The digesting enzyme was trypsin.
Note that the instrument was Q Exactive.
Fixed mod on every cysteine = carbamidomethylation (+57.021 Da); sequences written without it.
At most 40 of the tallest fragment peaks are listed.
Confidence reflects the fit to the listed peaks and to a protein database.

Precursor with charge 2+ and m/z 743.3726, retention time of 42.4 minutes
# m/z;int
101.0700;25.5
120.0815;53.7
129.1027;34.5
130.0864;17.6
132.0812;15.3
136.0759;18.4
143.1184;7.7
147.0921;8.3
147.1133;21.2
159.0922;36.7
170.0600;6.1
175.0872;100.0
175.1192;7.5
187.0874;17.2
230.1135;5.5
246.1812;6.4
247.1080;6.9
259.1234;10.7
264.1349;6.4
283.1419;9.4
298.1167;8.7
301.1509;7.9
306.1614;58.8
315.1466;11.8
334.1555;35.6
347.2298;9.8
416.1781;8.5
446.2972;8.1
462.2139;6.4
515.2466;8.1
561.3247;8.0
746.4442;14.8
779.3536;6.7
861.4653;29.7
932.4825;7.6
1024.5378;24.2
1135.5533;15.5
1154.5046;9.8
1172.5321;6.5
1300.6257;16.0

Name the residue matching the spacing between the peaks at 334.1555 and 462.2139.
A residue mass of 128.0586, that of glutamine (Q), matches the observed gap of 128.0584.

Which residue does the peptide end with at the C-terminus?
That is lysine (K).

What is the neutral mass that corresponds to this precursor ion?
A neutral mass of 1484.731 Da follows from (m/z − 1.00728) × 2.

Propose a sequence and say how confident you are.
* FWQYN(deam)GKDVTVK (almost certain, 99%)

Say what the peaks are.
Q immonium at 101.0700, F immonium at 120.0815, y(1)-H2O at 129.1027, y(1)-NH3 at 130.0864, Y immonium at 136.0759, y(1) at 147.1133, W immonium at 159.0922, y(2) at 246.1812, int. N(deam)GK at 301.1509, a(2) at 306.1614, int. WQ at 315.1466, b(2) at 334.1555, y(3) at 347.2298, int. N(deam)GKD at 416.1781, y(4) at 446.2972, b(3) at 462.2139, y(5) at 561.3247, y(7) at 746.4442, y(8) at 861.4653, y(9) at 1024.5378, y(10)-NH3 at 1135.5533

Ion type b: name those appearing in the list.
b2 and b3.

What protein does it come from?
Solute-binding protein family 5 domain-containing protein (TPHV1_70020, A0A0B7GZT4, Treponema phagedenis), residues 214 to 225; number of other genes with the same peptide: 1.

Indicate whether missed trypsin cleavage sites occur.
Cleavage was missed after K7, for a total of 1.

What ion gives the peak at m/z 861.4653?
For m/z 861.4653, the assignment is y(8): the last 8 residues (NGKDVTVK), charge 1+.